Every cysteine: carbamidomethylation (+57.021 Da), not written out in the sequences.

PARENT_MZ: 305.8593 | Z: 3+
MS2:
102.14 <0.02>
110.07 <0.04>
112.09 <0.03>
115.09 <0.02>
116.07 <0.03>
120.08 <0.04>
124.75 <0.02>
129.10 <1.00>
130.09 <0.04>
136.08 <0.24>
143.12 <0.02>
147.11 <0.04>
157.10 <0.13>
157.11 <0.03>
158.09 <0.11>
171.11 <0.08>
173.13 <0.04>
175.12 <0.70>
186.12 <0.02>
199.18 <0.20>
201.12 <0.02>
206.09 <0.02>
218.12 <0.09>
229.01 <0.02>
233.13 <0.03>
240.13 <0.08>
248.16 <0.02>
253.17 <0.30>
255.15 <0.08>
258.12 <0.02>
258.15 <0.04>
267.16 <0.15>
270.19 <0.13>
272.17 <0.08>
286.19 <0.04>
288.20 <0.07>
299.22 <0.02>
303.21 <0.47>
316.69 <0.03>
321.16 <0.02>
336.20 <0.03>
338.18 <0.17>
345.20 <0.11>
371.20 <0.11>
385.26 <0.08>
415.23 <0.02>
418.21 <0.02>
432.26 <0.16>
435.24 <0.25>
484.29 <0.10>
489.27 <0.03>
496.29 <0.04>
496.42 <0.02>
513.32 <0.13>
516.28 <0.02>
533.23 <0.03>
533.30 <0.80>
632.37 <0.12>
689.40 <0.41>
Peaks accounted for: y1 at 175.12, y2 at 303.21, y3 at 432.26, y4 at 533.30, y4²⁺ at 267.16, y5 at 632.37, y5²⁺ at 316.69, y6 at 689.40, y6²⁺ at 345.20, y1-H2O at 157.11, y1-NH3 at 158.09, y2-NH3 at 286.19, y3-NH3 at 415.23, y4-NH3 at 516.28, y6-H2O²⁺ at 336.20, a2 at 199.18, internal GV-CO at 129.10, internal LG-CO at 143.12, internal GV at 157.10, internal LG at 171.11, internal VT-CO at 173.13, internal VT at 201.12, internal EK-H2O at 240.13, internal EK at 258.15, R-NH3 immonium at 112.09
Suggested sequence: LLGVTEKR, almost certain
Formula: C40H74N12O12 | Error: +1.3 ppm | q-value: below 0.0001 | Protein match: Eukaryotic translation initiation factor 3 subunit I (tif-34, Q7RXH4) | Organism: Neurospora crassa

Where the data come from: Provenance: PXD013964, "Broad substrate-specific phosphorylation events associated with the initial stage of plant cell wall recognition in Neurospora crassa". This one is from Neurospora crassa. Conditions of this sample: strain: FGSC 2489; genotype: wild type; medium: Vogel's salts, pre-grown on 2% sucrose; treatment: D-galacturonic acid + L-rhamnose; dose: 1 mM each; time: 2 minute. The protein sample was treated with trypsin for digestion. Data were collected on Q Exactive.